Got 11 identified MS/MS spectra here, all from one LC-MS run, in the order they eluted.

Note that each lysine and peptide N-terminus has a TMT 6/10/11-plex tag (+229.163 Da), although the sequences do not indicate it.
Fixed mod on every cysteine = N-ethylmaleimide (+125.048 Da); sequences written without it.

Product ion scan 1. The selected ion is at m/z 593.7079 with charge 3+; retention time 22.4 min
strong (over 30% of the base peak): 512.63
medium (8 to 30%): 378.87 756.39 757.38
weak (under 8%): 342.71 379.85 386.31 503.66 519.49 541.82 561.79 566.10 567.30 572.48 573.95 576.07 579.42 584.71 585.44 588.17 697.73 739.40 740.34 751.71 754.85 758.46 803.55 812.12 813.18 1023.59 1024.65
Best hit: RPGTDPALLKPR
P(correct): 0.90
Chemical formula: C74[13C]8H141N21[15N]2O20
Precursor error: +4.8 ppm
Source protein: Translation initiation factor IF-2, mitochondrial (Mtif2, Q91YJ5)
Precursor neutral mass: 1778.102 Da
Ions assigned:
- y7, 1023.59
- y7(2+), 512.63
- y11(2+), 697.73
- b5, 756.39
- b5(2+), 378.87
- b10(2+), 754.85
- b5 iso1, 757.38

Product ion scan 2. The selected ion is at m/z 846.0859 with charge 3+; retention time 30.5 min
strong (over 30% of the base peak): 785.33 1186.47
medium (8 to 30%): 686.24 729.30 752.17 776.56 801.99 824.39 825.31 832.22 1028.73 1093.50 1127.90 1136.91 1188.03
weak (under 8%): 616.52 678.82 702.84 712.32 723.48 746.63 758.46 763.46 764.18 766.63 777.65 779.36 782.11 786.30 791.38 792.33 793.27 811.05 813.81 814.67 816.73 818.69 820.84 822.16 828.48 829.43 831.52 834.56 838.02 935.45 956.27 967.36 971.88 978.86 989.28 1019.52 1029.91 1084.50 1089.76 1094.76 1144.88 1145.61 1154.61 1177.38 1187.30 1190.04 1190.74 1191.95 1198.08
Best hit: QYQGPTGDSSATFEKESVM[+15.9949]
P(correct): 0.85
Chemical formula: C103[13C]8H172N24[15N]2O39S
Precursor error: +6.1 ppm
Source protein: Neutral amino acid transporter B(0) (Slc1a5, P51912)
Precursor neutral mass: 2535.236 Da
Ions assigned:
- b13(2+), 785.33
- b15(2+), 1028.73
- b16(2+), 1093.50
- b17(2+), 1136.91
- b18(2+), 1186.47
- b13-H2O(2+), 776.56
- b17-H2O(2+) or b17-NH3(2+), 1127.90

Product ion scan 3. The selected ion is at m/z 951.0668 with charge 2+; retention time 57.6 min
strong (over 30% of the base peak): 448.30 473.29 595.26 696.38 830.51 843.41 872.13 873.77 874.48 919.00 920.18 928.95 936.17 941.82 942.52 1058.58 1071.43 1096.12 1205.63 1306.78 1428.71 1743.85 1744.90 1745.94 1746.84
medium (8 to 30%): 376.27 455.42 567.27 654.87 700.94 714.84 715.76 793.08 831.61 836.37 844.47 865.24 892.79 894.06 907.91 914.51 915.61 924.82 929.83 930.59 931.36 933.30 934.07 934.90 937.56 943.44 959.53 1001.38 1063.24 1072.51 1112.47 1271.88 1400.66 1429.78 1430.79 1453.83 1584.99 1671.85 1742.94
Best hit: SMFTFVEKPK
P(correct): 0.99
Chemical formula: C81[13C]12H148N15[15N]3O21S
Precursor error: +4.7 ppm
Source protein: Synaptopodin (Synpo, Q8CC35)
Precursor neutral mass: 1900.119 Da
Ions assigned:
- y1, 376.27
- y2, 473.29
- y3, 830.51
- y4, 959.53
- y5, 1058.58
- y6, 1205.63
- y7, 1306.78
- y8, 1453.83
- y9, 1584.99
- y9(2+), 793.08
- b2, 448.30
- b3, 595.26
- b4, 696.38
- b5, 843.41
- b7, 1071.43
- b8, 1428.71
- b8(2+), 714.84
- y2-H2O, 455.42
- a3, 567.27
- precursor-H2O(2+), 941.82
- y3 iso1, 831.61
- b5 iso1, 844.47
- b7 iso1, 1072.51
- b8 iso1, 1429.78

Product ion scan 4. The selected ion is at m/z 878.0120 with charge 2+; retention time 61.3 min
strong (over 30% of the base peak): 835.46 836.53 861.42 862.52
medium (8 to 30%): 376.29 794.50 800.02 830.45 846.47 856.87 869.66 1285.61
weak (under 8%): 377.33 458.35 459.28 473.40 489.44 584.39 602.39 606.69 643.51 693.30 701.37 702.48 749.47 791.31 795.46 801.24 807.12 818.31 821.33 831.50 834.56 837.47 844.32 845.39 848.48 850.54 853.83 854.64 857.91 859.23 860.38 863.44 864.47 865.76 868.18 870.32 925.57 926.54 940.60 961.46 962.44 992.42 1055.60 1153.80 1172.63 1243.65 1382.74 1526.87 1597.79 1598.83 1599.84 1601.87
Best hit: LQMVEMPLAHK
P(correct): 0.90
Chemical formula: C73[13C]8H137N17[15N]2O19S2
Precursor error: +6.0 ppm
Source protein: Serpin H1 (Serpinh1, P19324)
Precursor neutral mass: 1754.009 Da
Ions assigned:
- y1, 376.29
- y5, 794.50
- y6, 925.57
- b3, 602.39
- b4, 701.37
- b5, 830.45
- b6, 961.46
- y1 iso1, 377.33

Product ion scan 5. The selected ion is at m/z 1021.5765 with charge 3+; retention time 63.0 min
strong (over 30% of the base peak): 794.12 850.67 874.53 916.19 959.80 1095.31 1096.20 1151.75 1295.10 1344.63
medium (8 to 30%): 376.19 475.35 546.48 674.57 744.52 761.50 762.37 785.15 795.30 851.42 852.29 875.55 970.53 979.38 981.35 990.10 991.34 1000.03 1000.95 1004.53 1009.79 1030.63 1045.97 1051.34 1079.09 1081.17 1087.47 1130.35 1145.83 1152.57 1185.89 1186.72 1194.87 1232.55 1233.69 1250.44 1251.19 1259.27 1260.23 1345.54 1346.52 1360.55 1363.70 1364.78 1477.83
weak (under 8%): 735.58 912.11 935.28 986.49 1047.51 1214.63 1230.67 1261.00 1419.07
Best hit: NPKPSSETSTVLMSDGVLSQAVK
P(correct): 0.99
Chemical formula: C124[13C]12H231N30[15N]3O43S
Precursor error: +4.5 ppm
Source protein: G-patch domain and KOW motifs-containing protein (Gpkow, Q56A08)
Precursor neutral mass: 3061.708 Da
Ions assigned:
- y1, 376.19
- y2, 475.35
- y3, 546.48
- y4, 674.57
- y5, 761.50
- y6, 874.53
- y8, 1030.63
- y9, 1145.83
- y10, 1232.55
- y11, 1363.70
- y22(2+), 1360.55
- b11(2+), 794.12
- b12(2+), 850.67
- b13(2+), 916.19
- b14(2+), 959.80
- b16(2+), 1045.97
- b17(2+), 1095.31
- b18(2+), 1151.75
- b20(2+), 1259.27
- b21(2+), 1295.10
- b22(2+), 1344.63
- y10-H2O, 1214.63
- b11-H2O(2+), 785.15
- b10(2+) or y5-NH3, 744.52
- y6 iso1, 875.55
- y10 iso1, 1233.69
- y11 iso1, 1364.78

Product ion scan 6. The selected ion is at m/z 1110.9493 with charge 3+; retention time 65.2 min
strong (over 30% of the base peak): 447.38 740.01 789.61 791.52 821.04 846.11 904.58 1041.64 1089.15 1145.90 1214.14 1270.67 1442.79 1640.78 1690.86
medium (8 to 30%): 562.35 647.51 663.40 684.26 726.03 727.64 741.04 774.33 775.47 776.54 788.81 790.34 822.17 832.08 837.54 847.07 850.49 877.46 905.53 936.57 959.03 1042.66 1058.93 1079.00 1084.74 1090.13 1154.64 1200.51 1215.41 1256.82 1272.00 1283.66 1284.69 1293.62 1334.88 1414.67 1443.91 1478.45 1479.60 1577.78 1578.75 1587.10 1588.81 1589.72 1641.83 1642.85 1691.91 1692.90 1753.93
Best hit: HKLVCEGQVLPEMEIHLQTDAK
P(correct): 0.99
Chemical formula: C139[13C]12H247N34[15N]3O42S2
Precursor error: +5.3 ppm
Source protein: Heat shock protein 75 kDa, mitochondrial (Trap1, Q9CQN1)
Precursor neutral mass: 3329.826 Da
Ions assigned:
- y2, 447.38
- y3, 562.35
- y4, 663.40
- y5, 791.52
- y6, 904.58
- y7, 1041.64
- y8, 1154.64
- y9, 1283.66
- y10, 1414.67
- y12, 1640.78
- y12(2+), 821.04
- y13, 1753.93
- y13(2+), 877.46
- b3, 837.54
- b4, 936.57
- b6, 1293.62
- b6(2+), 647.51
- b8(2+), 740.01
- b9, 1577.78
- b9(2+), 789.61
- b10, 1690.86
- b10(2+), 846.11
- b12(2+), 959.03
- b14(2+), 1089.15
- b15(2+), 1145.90
- b16(2+), 1214.14
- b17(2+), 1270.67
- b18(2+), 1334.88
- b20(2+), 1442.79
- b21(2+), 1478.45
- y5-NH3, 774.33
- y6 iso1, 905.53
- y7 iso1, 1042.66
- y9 iso1, 1284.69
- b9 iso1, 1578.75
- y12 iso1, 1641.83
- b10 iso1, 1691.91

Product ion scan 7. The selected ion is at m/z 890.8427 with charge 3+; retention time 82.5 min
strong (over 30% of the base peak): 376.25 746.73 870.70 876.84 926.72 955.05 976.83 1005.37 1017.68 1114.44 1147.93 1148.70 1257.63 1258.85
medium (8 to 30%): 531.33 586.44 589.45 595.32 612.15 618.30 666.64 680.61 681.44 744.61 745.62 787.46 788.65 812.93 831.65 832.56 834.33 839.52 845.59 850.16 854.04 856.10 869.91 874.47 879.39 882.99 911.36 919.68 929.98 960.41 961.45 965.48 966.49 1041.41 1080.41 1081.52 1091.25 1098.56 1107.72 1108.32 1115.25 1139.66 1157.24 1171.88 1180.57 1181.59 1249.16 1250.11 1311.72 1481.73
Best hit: VDGHSWALSAIDELKVDK
P(correct): 0.95
Chemical formula: C112[13C]12H199N26[15N]3O35
Precursor error: +2.5 ppm
Source protein: Nuclear pore complex protein Nup155 (Nup155, Q99P88)
Precursor neutral mass: 2669.506 Da
Ions assigned:
- y1, 376.25
- y16(2+), 1114.44
- y17(2+), 1171.88
- b6, 911.36
- b12, 1481.73
- b15(2+), 1041.41
- b17(2+), 1147.93
- b10-H2O(2+), 618.30

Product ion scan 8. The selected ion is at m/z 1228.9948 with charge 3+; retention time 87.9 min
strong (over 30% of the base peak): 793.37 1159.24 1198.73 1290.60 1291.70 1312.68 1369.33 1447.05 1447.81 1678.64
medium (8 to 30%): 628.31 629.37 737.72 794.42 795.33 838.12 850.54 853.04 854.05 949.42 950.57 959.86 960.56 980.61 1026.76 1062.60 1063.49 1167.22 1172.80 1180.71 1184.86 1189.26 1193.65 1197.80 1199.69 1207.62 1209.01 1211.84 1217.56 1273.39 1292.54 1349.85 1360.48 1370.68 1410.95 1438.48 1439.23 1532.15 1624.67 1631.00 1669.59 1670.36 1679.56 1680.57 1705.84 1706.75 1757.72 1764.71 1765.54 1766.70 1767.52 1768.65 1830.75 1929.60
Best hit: TPYSDGVLYGSPTAENVGKPTIIEITAYNR
P(correct): 0.90
Chemical formula: C160[13C]8H264N38[15N]2O52
Precursor error: +4.7 ppm
Source protein: Epsilon-sarcoglycan (Sgce, O70258)
Precursor neutral mass: 3683.963 Da
Ions assigned:
- y10, 1193.65
- y11, 1290.60
- y13(2+), 853.04
- y15(2+), 959.86
- y22(2+), 1312.68
- y25(2+), 1447.05
- b5, 793.37
- b6, 850.54
- b7, 949.42
- b8, 1062.60
- b9-H2O, 1207.62
- b19-H2O(2+), 1189.26
- b5 iso1, 794.42
- b7 iso1, 950.57
- y11 iso1, 1291.70

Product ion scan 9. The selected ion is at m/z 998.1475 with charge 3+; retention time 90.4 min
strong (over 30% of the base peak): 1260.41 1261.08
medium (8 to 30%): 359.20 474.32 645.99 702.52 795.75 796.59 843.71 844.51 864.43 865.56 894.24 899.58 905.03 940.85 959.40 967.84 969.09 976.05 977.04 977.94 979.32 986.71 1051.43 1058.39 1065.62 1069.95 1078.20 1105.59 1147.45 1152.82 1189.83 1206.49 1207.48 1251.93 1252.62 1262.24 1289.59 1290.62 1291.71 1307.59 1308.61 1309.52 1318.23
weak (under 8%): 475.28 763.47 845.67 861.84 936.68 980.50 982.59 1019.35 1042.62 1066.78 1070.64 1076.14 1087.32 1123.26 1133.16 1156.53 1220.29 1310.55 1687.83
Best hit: GAVFEGCGMTPNANPSQIYNIDPSR
P(correct): 0.90
Chemical formula: C126[13C]4H199N34[15N]O42S2
Precursor error: +5.0 ppm
Source protein: Serine--tRNA ligase, mitochondrial (Sars2, Q9JJL8)
Precursor neutral mass: 2991.421 Da
Ions assigned:
- y3, 359.20
- y4, 474.32
- y7, 864.43
- y9, 1105.59
- y12(2+), 702.52
- y16(2+), 894.24
- y23(2+), 1318.23
- b9, 1206.49
- b10, 1307.59
- b13(2+), 795.75
- b21(2+), 1260.41
- b22-H2O(2+), 1308.61
- y15(2+) or b14-H2O(2+), 843.71
- y17(2+) or y8-H2O, 959.40
- y11 or b10-H2O, 1289.59
- y4 iso1, 475.28

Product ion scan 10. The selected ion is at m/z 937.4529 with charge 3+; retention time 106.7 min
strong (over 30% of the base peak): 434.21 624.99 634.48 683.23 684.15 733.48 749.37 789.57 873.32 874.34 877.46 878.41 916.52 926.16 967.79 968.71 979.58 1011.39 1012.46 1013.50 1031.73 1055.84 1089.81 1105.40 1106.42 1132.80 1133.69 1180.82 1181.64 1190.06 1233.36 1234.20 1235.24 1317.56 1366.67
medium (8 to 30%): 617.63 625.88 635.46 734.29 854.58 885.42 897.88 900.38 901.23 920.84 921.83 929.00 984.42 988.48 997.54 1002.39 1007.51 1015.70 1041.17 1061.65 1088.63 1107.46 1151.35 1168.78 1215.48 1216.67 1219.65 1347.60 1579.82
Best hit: VMEMYQPSAVVLQCGADSLSGDR
P(correct): 0.90
Chemical formula: C116[13C]4H193N30[15N]O40S3
Precursor error: +2.9 ppm
Source protein: Histone deacetylase 2 (Hdac2, P70288)
Precursor neutral mass: 2809.337 Da
Ions assigned:
- y4, 434.21
- y6, 634.48
- y7, 749.37
- y9, 877.46
- y10, 1105.40
- y11, 1233.36
- y11(2+), 617.63
- y17(2+), 900.38
- b6, 1011.39
- b12(2+), 789.57
- b14(2+), 967.79
- b16(2+), 1031.73
- b18(2+), 1132.80
- y11-H2O, 1215.48
- b10-H2O, 1347.60
- y6 iso1, 635.46
- b6 iso1, 1012.46
- y11-H2O iso1, 1216.67
- y11 iso1, 1234.20

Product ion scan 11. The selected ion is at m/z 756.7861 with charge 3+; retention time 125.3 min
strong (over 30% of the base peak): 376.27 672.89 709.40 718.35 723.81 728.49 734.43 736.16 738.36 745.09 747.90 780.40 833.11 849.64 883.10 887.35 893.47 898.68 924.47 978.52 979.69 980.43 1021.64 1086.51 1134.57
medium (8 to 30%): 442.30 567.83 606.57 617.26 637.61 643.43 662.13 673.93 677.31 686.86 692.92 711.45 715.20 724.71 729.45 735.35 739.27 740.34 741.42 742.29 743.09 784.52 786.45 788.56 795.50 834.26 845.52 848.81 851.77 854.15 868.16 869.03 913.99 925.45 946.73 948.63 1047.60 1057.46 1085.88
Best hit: VLPAQGEPLIQLAHNLGLR
P(correct): 0.99
Chemical formula: C100[13C]4H175N28[15N]O27
Precursor error: +2.1 ppm
Source protein: DNA-directed RNA polymerase, mitochondrial (Polrmt, Q8BKF1)
Precursor neutral mass: 2267.336 Da
Ions assigned:
- y6, 709.40
- y7, 780.40
- y8, 893.47
- y12(2+), 672.89
- y17(2+), 913.99
- b2, 442.30
- b5, 738.36
- b6, 795.50
- b7, 924.47
- b12(2+), 745.09
- b14(2+), 848.81
- b18(2+), 1047.60
- y10(2+) or b9(2+), 567.83
- y9 or b8, 1021.64
- y10 or b9, 1134.57
- b5 iso1, 739.27
- b7 iso1, 925.45

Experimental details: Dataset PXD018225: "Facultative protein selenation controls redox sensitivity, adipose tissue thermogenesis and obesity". Taxon: Mus musculus. Proteins were digested with trypsin. Data were collected with CID fragmentation on LTQ Orbitrap Velos. Expect fragment mass errors of up to 0.5 m/z.